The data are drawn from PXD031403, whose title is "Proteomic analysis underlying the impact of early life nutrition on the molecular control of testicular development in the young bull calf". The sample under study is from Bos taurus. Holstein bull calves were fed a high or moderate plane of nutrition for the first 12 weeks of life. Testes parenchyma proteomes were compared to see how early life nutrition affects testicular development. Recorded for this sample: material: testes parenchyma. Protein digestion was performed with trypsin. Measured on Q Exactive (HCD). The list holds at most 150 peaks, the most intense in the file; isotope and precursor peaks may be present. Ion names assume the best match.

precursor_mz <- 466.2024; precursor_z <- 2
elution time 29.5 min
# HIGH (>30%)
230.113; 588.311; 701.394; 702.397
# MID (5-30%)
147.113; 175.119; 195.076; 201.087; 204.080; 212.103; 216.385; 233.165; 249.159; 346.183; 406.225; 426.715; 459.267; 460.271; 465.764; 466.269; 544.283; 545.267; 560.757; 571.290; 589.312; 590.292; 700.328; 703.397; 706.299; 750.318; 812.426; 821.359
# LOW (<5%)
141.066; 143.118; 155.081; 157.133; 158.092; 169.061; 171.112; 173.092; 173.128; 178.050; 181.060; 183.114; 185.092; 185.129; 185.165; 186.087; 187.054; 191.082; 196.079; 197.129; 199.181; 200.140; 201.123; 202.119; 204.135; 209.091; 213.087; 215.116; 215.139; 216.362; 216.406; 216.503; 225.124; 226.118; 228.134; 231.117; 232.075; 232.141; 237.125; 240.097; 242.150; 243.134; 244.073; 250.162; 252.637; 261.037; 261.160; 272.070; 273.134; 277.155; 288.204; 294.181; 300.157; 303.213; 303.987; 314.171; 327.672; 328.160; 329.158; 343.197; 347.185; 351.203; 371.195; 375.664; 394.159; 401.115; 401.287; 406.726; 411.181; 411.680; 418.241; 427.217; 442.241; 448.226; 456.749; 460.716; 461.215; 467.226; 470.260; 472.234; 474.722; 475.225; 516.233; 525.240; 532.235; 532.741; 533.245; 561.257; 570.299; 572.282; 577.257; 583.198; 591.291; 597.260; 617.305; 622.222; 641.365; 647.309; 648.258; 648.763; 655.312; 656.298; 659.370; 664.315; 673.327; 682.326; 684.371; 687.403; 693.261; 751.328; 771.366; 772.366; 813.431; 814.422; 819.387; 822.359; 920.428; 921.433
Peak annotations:
- 204.08: a2
- 700.33: y6
- 147.11: y1
- 571.29: y5
- 771.37: y7
- 232.08: b2
- 277.16: y2-NH3
- 351.20: y3
- 772.37: y7 isotope
- 294.18: y2
Proposed sequence: C(+57.02)AEGYGFK
Assignment confidence: 0.90
Theoretical neutral mass: 930.3906 Da | Mass error: -0.3 ppm | Matched intensity: 6% | Bonds covered: 6 of 7 | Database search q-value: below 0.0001 | Protein: protein-tyrosine-phosphatase (PTPRM, E1BPU9) | Position in protein: 894-901 | Observed mass: 930.390 Da
Probably mixed in: YLAEVAC(+57.02)GDDRK (3+, m/z 466.22): y2 303.21, y3 418.24, y5 590.29, y6 750.32, y7 821.36, y8 920.43